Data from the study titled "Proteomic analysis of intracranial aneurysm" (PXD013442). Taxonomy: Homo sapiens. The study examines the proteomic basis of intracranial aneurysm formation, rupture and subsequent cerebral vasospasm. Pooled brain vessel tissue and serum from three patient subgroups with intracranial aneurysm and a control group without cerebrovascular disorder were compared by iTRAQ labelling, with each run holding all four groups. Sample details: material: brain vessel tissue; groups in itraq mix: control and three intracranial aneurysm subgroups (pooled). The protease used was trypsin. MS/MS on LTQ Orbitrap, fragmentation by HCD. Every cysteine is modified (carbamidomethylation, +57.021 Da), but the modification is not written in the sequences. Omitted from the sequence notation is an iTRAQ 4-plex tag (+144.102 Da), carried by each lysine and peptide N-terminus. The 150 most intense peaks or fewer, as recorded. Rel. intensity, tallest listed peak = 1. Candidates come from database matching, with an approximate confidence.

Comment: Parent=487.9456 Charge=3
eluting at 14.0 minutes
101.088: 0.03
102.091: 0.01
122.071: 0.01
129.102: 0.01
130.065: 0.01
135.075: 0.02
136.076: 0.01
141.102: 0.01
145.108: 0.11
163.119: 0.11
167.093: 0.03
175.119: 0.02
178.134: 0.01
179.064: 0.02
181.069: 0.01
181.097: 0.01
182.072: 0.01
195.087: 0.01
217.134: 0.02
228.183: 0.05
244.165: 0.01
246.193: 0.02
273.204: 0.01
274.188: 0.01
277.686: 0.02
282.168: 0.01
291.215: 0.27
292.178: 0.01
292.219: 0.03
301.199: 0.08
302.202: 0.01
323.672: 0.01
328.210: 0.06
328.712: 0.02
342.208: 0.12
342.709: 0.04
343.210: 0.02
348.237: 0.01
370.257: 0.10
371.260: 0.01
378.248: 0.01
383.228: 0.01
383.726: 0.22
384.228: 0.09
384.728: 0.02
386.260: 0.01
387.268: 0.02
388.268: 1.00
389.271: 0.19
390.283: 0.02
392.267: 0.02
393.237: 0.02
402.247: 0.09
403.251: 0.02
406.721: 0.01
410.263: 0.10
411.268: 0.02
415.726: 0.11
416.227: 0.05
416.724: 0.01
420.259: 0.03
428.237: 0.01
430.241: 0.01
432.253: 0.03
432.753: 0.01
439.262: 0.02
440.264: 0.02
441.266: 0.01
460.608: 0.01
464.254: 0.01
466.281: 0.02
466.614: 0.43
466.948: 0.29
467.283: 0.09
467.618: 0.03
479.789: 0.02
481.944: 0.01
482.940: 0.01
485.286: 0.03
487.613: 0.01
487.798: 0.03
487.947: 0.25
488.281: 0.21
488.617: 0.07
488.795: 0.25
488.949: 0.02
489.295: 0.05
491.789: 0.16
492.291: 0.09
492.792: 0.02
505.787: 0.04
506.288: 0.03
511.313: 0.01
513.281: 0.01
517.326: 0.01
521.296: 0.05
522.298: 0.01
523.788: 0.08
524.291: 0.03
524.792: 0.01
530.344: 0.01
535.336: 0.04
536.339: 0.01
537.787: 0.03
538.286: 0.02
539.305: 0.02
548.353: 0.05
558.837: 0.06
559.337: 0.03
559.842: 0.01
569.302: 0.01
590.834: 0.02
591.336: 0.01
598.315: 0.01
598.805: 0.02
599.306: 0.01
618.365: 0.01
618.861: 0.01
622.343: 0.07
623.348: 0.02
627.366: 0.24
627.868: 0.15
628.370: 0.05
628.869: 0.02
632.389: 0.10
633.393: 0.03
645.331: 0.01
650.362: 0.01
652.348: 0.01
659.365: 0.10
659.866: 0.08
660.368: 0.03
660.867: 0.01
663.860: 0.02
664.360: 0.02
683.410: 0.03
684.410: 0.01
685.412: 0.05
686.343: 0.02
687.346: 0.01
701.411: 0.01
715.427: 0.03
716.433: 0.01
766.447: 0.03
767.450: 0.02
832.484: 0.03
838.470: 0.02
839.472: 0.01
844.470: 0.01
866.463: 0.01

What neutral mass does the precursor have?
Result 1460.815 Da; calc: (m/z − 1.00728) × 3.

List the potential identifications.
HKEM[+15.9949]PFPK - 99%

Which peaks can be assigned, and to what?
mz,ion
291.215,y1
388.268,y2
535.336,y3
632.389,y4
590.834,y7^2+
282.168,b1
277.686,b2^2+
683.410,b3
342.208,b3^2+
415.726,b4^2+
464.254,b5^2+
537.787,b6^2+
273.204,y1-H2O
274.188,y1-NH3
370.257,y2-H2O
517.326,y3-H2O
715.427,y5-CH4SO
844.470,y6-CH4SO
558.837,y7-CH4SO^2+
766.447,b4-CH4SO
406.721,b4-H2O^2+
466.614,precursor-CH4SO^3+
481.944,precursor-H2O^3+
487.947,precursor^3+
145.108,cleaved tag
292.219,y1 13C
342.709,b3^2+ 13C
343.210,b3^2+ 13C2
371.260,y2-H2O 13C
389.271,y2 13C
416.227,b4^2+ 13C
466.948,precursor-CH4SO^3+ 13C
467.283,precursor-CH4SO^3+ 13C2
467.618,precursor-CH4SO^3+ 13C3
488.281,precursor^3+ 13C
488.617,precursor^3+ 13C2
488.949,precursor^3+ 13C3
536.339,y3 13C
538.286,b6^2+ 13C
559.337,y7-CH4SO^2+ 13C
559.842,y7-CH4SO^2+ 13C2
591.336,y7^2+ 13C
633.393,y4 13C
684.410,b3 13C
716.433,y5-CH4SO 13C
767.450,b4-CH4SO 13C

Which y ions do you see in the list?
y1, y2, y3, y4 and y7.